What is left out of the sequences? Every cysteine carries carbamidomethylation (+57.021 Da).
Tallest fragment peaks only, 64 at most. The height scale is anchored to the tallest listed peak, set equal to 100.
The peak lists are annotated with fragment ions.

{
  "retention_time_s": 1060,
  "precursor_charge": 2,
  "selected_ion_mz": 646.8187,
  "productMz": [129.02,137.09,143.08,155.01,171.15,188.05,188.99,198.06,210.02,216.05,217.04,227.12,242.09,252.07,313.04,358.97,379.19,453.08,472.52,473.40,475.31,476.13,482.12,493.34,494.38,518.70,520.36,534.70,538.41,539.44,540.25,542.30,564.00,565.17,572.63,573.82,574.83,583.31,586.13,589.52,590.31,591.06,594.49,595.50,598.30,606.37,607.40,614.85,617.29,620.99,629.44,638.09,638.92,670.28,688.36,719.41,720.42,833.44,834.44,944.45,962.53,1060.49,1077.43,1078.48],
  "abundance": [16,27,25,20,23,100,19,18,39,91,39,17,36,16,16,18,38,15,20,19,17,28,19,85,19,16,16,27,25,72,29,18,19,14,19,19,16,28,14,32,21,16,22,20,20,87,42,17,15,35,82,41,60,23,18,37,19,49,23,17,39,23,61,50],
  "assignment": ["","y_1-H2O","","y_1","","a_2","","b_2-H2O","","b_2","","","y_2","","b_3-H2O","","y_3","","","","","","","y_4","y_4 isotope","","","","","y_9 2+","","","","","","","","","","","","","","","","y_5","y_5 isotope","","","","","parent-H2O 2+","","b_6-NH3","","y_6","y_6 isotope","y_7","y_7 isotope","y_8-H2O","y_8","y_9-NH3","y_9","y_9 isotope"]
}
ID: NTDENLINHSK(+8.01)
Posterior probability: 99%
Mods: a heavy SILAC label on K11
Calculated monoisotopic mass: 1291.6248 Da
Bond coverage: 9 of 10
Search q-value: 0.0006
Protein match: NifU-like protein, mitochondrial (NFU1, P32860)
Protein positions: 57-67

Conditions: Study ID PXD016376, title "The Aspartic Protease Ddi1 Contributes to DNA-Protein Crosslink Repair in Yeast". The sample under study is from Saccharomyces cerevisiae. Sample details: material: chromatin fraction. Protease: trypsin. Measured on Orbitrap Fusion (HCD). Low-resolution MS/MS; allow 0.5 m/z on fragment masses.